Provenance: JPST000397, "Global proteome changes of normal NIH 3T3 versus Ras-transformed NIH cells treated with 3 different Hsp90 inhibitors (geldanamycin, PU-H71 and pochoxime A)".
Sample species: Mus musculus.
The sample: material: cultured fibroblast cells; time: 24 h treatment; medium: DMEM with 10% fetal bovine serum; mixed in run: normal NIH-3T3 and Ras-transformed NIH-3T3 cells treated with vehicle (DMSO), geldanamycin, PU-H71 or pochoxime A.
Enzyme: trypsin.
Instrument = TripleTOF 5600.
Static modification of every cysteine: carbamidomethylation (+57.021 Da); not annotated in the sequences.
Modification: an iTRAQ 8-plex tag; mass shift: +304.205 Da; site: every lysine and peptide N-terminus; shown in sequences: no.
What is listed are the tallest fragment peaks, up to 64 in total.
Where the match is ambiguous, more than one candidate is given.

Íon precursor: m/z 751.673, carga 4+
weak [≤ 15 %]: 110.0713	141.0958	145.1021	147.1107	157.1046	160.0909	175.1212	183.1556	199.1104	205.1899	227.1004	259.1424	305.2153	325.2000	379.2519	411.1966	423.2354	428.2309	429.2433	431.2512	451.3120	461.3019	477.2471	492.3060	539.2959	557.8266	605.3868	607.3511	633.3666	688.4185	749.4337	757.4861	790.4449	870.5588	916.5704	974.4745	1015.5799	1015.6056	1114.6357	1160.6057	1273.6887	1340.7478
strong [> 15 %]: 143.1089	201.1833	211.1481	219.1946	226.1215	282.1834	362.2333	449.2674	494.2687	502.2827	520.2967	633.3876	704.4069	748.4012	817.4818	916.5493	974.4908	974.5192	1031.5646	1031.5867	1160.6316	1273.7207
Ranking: {"GSALDPEPQVKLEDVLPLAFTR": "secure, 99%"}
PTMs: only the fixed ones; Molecular formula: C122[13C]14H223N33[15N]2O40; Theoretical neutral mass: 3002.6902 Da; Share of listed intensity explained: 53%; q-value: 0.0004; Protein's organism: Mus musculus
Identified fragments: 748.40: b5, 704.41: y6, 520.30: b3, 362.23: b1, 974.52: b7, 633.39: b4, 1160.63: y10, 449.27: b2, 282.18: int. PLA, 817.48: y7, 1031.59: y9, 502.28: b3-18, 1273.72: y11, 494.27: y4, 431.25: b2-18, 305.22: intact tag, 492.31: a3, 175.12: y1, 1015.61: y15^2, 423.24: y3, 607.35: y5, 259.14: y2-17, 916.57: y8, 227.10: int. PE, 477.25: y4-17, 757.49: int. PQVK